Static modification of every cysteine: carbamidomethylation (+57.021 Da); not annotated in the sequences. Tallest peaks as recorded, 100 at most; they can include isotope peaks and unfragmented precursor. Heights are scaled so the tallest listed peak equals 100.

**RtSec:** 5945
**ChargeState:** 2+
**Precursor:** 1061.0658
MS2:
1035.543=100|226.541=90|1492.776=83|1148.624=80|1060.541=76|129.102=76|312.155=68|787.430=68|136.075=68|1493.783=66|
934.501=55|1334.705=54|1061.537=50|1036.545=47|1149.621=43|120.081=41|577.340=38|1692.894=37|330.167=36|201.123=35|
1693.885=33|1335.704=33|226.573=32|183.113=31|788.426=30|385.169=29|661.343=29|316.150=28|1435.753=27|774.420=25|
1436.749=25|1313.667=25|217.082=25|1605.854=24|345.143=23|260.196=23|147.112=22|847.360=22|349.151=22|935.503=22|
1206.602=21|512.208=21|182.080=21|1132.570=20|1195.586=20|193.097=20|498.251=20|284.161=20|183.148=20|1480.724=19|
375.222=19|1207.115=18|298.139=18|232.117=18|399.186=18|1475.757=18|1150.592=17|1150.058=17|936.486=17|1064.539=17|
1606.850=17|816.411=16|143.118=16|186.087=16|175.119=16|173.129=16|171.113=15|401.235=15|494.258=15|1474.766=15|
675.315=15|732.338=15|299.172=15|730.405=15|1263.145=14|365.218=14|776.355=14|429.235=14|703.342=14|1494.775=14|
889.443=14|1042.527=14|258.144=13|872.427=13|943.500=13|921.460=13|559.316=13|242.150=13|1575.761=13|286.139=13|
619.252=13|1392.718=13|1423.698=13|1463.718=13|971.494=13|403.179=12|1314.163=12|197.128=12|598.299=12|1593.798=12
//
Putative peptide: ISEVSLGTWLTFGNQLDLK (very strong, 99%)
PTMs: none
Calculated mass: 2120.1154 Da
Intensity explained: 48%
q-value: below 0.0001
Source protein: Oxidoreductase, aryl-alcohol dehydrogenase like protein (Ferpe_1012, H9UC78)
Protein positions: 13-31
Identified fragments:
y1	147.11
y2	260.20
y3	375.22
y6	730.41
y8	934.50
y9	1035.54
y10	1148.62
y12	1435.75
y13	1492.78
y14	1605.85
y15	1692.89
b2	201.12
b3	330.17
b4	429.24
b12	1334.71
y1-H2O	129.10
y13-H2O	1474.77
y13-NH3	1475.76
b2-H2O	183.11
b3-H2O	312.16
b5-H2O	498.25
a2	173.13
a4	401.24
int(SLG)	258.14
int(SEV-H2O)	298.14
int(SEV)	316.15
int(SEVS)	403.18
imm(F)	120.08
y8 13C	935.50
y9 13C	1036.55
y10 13C	1149.62
b12 13C	1335.70
y12 13C	1436.75
y13 13C	1493.78
y13 13C2	1494.78
y14 13C	1606.85
y15 13C	1693.89

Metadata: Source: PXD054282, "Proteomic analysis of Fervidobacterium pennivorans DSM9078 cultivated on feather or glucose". In terms of species, the sample is from Fervidobacterium pennivorans DSM 9078. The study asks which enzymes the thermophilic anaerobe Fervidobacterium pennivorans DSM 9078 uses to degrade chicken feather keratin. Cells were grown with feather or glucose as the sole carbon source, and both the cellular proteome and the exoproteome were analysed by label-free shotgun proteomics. Proteins were cut into peptides with trypsin. Which instrument? Orbitrap Exploris 480.